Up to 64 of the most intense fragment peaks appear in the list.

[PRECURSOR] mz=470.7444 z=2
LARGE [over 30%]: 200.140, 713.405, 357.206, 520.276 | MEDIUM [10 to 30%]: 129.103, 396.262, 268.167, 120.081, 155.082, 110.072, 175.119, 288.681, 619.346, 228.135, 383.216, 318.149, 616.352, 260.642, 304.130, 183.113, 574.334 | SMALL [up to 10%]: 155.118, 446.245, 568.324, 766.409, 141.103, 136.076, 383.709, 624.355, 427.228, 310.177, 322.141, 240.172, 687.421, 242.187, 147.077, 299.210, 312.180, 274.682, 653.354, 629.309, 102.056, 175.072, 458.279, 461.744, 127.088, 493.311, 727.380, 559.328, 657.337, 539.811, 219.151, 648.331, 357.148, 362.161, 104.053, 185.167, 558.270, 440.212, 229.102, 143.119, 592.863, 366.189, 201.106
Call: SSFVHAHR, probability 0.99
Formula: C41H61N15O11; Monoisotopic mass: 939.4675 Da; Error: +7.2 ppm; Explained intensity: 27%; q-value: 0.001; Protein: Iron-sulfur cluster-binding protein (SAMN02745219_00336, A0A1M6B7J8); Position in protein: 584-591; Precursor neutral mass: 939.474 Da
Fragment assignments:
m/z 175.12: y1
m/z 312.18: y2
m/z 383.22: y3
m/z 520.28: y4
m/z 260.64: y4++
m/z 619.35: y5
m/z 310.18: y5++
m/z 766.41: y6
m/z 383.71: y6++
m/z 427.23: y7++
m/z 175.07: b2
m/z 322.14: b3
m/z 558.27: b5
m/z 629.31: b6
m/z 366.19: y3-NH3
m/z 304.13: b3-H2O
m/z 147.08: a2
m/z 461.74: precursor-H2O++
m/z 110.07: H immonium
m/z 120.08: F immonium

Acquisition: Organism: Desulfofundulus sp. TPOSR. Recorded for this sample: strain: TPOSR (DSM 110707); genome: GCF_011393055.1; material: cells; treatment: lactate (20 mM) as electron donor; time: mid-exponential phase. Cleavage enzyme: trypsin. Mass spectrometer Orbitrap Exploris 480, fragmentation HCD.